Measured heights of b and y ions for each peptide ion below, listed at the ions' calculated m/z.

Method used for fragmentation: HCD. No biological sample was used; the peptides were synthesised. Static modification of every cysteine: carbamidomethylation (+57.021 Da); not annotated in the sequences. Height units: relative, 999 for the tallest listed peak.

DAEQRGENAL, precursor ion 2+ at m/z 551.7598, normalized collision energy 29
132.102 609 y1+
187.071 749 b2+
203.139 500 y2+
316.114 200 b3+
317.182 80 y3+
393.672 90 b7++
444.173 40 b4+
450.694 629 b8++
458.728 60 y8++
486.212 999 b9++
503.246 20 y5+
600.274 260 b5+
657.295 80 b6+
659.347 180 y6+
786.338 609 b7+
787.406 330 y7+
900.381 939 b8+
916.448 370 y8+
971.418 769 b9+

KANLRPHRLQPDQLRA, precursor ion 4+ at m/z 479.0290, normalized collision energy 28
470.764 95 y8++
476.272 48 b12+++
571.992 285 y14+++
595.671 999 y15+++

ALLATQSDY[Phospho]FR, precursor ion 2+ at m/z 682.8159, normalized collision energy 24
175.119 40 y1+
185.128 529 b2+
298.213 669 b3+
322.187 60 y2+
369.250 310 b4+
448.171 50 y6++
470.297 150 b5+
498.695 180 y7++
534.213 140 y8++
565.217 80 y3+
590.755 709 y9++
598.356 80 b6+
647.297 60 y10++
680.244 180 y4+
685.388 30 b7+
767.276 699 y5+
800.415 10 b8+
895.335 150 y6+
996.382 999 y7+
1043.444 10 b9+
1067.419 799 y8+
1180.503 230 y9+
1190.513 10 b10+

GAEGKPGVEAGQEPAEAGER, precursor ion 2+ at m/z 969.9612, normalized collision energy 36
129.066 130 b2+
175.119 90 y1+
258.108 50 b3+
315.130 50 b4+
361.183 40 y3+
432.220 160 y4+
443.225 30 b5+
540.278 30 b6+
561.263 20 y5+
622.281 10 y12++
632.300 20 y6+
696.367 20 b8+
729.353 380 y7+
748.852 70 y15++
812.900 20 y16++
841.411 20 y17++
858.395 70 y8+
896.447 10 b10+
986.454 30 y9+
1043.475 160 y10+
1114.512 220 y11+
1243.555 190 y12+
1342.623 30 y13+
1399.645 100 y14+
1496.698 999 y15+

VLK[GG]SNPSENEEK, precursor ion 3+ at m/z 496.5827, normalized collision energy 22
147.113 30 y1+
213.160 150 b2+
276.155 50 y2+
328.690 60 b5++
377.216 50 b6++
405.198 10 y3+
416.688 999 y7++
420.732 90 b7++
455.298 50 b3+
473.709 20 y8++
517.225 10 y9++
519.241 100 y4+
542.330 10 b4+
638.294 280 y10++
648.284 240 y5+
656.373 140 b5+
694.836 100 y11++
735.316 100 y6+
832.368 140 y7+

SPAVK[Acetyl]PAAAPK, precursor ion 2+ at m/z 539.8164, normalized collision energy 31
147.113 30 y1+
185.092 360 b2+
244.166 380 y2+
256.129 569 b3+
315.203 90 y3+
347.200 10 b7++
355.198 190 b4+
362.721 90 y7++
386.240 60 y4+
412.255 80 y8++
447.774 60 y9++
457.277 30 y5+
496.300 649 y10++
525.303 180 b5+
554.330 999 y6+
693.393 10 b7+
724.435 649 y7+
764.430 30 b8+
823.504 400 y8+
835.467 60 b9+
894.541 420 y9+
991.594 10 y10+

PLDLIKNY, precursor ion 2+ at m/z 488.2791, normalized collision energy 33
182.081 649 y1+
211.144 470 b2+
296.124 250 y2+
326.171 999 b3+
397.742 130 b7++
424.219 839 y3+
439.255 649 b4+
537.303 240 y4+
552.339 160 b5+
650.387 100 y5+
765.414 559 y6+
878.498 260 y7+

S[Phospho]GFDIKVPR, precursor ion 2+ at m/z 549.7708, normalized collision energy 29
175.119 90 y1+
250.171 30 y4++
272.172 539 y2+
306.713 100 y5++
364.227 400 y6++
371.240 410 y3+
372.096 120 b3+
437.761 200 y7++
466.272 310 y8++
487.122 160 b4+
499.335 759 y4+
600.207 30 b5+
612.419 599 y5+
727.446 999 y6+
827.370 50 b7+
874.515 30 y7+

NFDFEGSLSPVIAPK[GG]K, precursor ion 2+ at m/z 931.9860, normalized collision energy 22
147.113 50 y1+
262.119 260 b2+
377.146 240 b3+
389.251 20 y2+
486.303 999 y3+
524.214 160 b4+
557.341 799 y4+
653.257 270 b5+
670.425 170 y5+
710.278 80 b6+
743.917 140 y13++
797.310 150 b7+
801.430 260 y14++
858.933 40 b15++
866.546 919 y7+
874.965 200 y15++
910.394 220 b8+
953.578 869 y8+
997.426 370 b9+
1066.662 230 y9+
1153.694 170 y10+
1193.547 100 b11+
1210.715 599 y11+
1306.631 210 b12+
1339.758 260 y12+
1377.668 210 b13+
1486.826 100 y13+
1601.853 80 y14+
1716.859 20 b15+

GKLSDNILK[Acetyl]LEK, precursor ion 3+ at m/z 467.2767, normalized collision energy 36
147.113 290 y1+
186.124 220 b2+
276.155 320 y2+
280.176 20 y4++
299.208 170 b3+
336.718 20 y5++
386.240 110 b4+
389.239 460 y3+
501.267 150 b5+
559.345 999 y4+
615.310 410 b6+
672.429 879 y5+
728.394 120 b7+
785.513 30 y6+

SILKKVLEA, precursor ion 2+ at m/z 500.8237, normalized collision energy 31
201.123 999 b2+
219.098 140 y2+
314.207 100 b3+
332.182 70 y3+
344.224 20 y6++
400.766 629 y7++
431.250 20 y4+
442.302 210 b4+
456.300 120 b8++
457.308 130 y8++
559.345 250 y5+
570.397 90 b5+
669.466 150 b6+
687.440 370 y6+
782.550 180 b7+
800.524 539 y7+
911.592 20 b8+

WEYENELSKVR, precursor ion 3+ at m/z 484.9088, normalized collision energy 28
175.119 90 y1+
245.161 20 y4++
274.187 100 y2+
301.703 60 y5++
316.129 140 b2+
366.224 20 y6++
402.282 80 y3+
423.246 170 y7++
487.767 220 y8++
489.314 440 y4+
569.299 999 y9++
602.398 210 y5+
633.820 569 y10++
731.441 100 y6+
845.484 220 y7+
851.321 10 b6+
974.527 100 y8+

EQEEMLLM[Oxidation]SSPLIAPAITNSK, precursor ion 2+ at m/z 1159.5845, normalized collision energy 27
234.145 40 y2+
258.108 40 b2+
348.188 80 y3+
387.151 50 b3+
449.235 320 y4+
516.194 60 b4+
562.320 90 y5+
633.357 30 y6+
647.234 110 b5+
730.409 999 y7+
760.318 190 b6+
801.446 829 y8+
873.402 180 b7+
914.531 150 y9+
1020.438 120 b8+
1027.615 20 y10+
1107.470 40 b9+
1124.667 609 y11+
1211.699 230 y12+
1298.731 320 y13+
1404.639 30 b12+
1445.767 320 y14+
1517.723 50 b13+
1558.851 200 y15+
1588.760 50 b14+
1671.935 90 y16+
1802.975 30 y17+